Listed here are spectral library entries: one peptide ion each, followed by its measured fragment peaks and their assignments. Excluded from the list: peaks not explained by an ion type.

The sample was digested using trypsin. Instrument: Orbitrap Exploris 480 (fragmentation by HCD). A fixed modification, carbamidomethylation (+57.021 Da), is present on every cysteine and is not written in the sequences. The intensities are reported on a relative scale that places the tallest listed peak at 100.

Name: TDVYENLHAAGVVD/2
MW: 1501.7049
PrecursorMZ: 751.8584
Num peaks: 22
102.0550 26 immonium E
110.0712 22 immonium H
136.0755 100 immonium Y
189.0868 14 a2
217.0813 68 b2
228.1345 12 internal AGV
233.1130 68 y2
316.1489 36 b3
322.1852 12 internal LHA
586.2709 16 b11(2+)
668.3320 12 y7
742.8618 12 prec-H2O(2+)
944.4501 17 a8
972.4358 12 b8
1024.5101 13 y10
1043.4799 14 b9
1114.5236 16 b10
1171.5366 53 b11
1187.5692 27 y11
1242.6100 12 a12
1243.6062 12 a12 isotope
1270.6039 50 b12
Probability: 99%

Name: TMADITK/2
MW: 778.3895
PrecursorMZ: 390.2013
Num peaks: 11
101.1073 5 immonium K
104.0531 5 immonium M
129.1021 96 y1-H2O
130.0860 70 y1-NH3
147.1125 100 y1
205.1004 40 a2
233.0948 8 b2
248.1612 16 y2
361.2429 5 y3
547.3079 54 y5
678.3531 13 y6
Probability: 95%

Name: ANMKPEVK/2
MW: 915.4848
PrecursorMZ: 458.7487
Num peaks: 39
102.0550 3 immonium E
104.0528 26 immonium M
129.1020 100 y1-H2O
130.0860 35 y1-NH3
147.1126 61 y1
158.0920 11 a2
169.0604 25 b2-NH3
186.0873 76 b2
199.1066 3 internal PE-CO
218.0957 4 internal NM-CO
226.1548 3 internal KP
227.1021 17 internal PE
228.1699 6 y2-H2O
246.0904 4 internal NM
246.1807 75 y2
260.1421 14 internal MK
300.0995 3 b3-NH3
317.1261 10 b3
326.1706 19 internal PEV
355.1965 5 internal KPE
366.2101 12 y6(2+)
414.7188 18 y7-NH3(2+)
423.2300 36 y7(2+)
428.1973 5 b4-NH3
445.2207 4 b4
450.2401 11 prec-NH3(2+)
454.2654 12 y4-H2O
472.2757 100 y4
486.2387 4 internal MKPE
582.3603 6 y5-H2O
600.3734 35 y5
654.2905 3 b6-NH3
671.3150 30 b6
731.4109 55 y6
742.3896 4 a7
753.3613 3 b7-NH3
770.3865 11 b7
828.4282 6 y7-NH3
845.4499 7 y7
Probability: 99%

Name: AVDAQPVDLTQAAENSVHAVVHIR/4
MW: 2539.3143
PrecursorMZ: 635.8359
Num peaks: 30
101.0708 56 immonium Q
110.0710 13 immonium H
143.1177 100 a2
171.1125 55 b2
175.1189 22 y1
286.1393 42 b3
297.1541 14 internal AQP
312.1551 36 internal PVD
315.1291 25 internal DAQ
357.1760 28 b4
386.1650 14 internal AAEN
416.2518 16 y7(2+)
524.3330 16 y4
566.3217 25 y10(2+)
623.4049 13 y5
630.8395 24 y11(2+)
666.3667 62 y12(2+)
686.0357 47 y19(3+)
694.4413 24 y6
701.8802 91 y13(2+)
757.3983 47 y14-NH3(2+)
765.9101 43 y14(2+)
796.3853 20 b8
816.4324 47 y15(2+)
831.5013 37 y7
872.9793 13 y16(2+)
909.4664 23 b9
930.4885 44 y17(2+)
1020.0353 13 y19-NH3(2+)
1028.5490 42 y19(2+)
Probability: 99%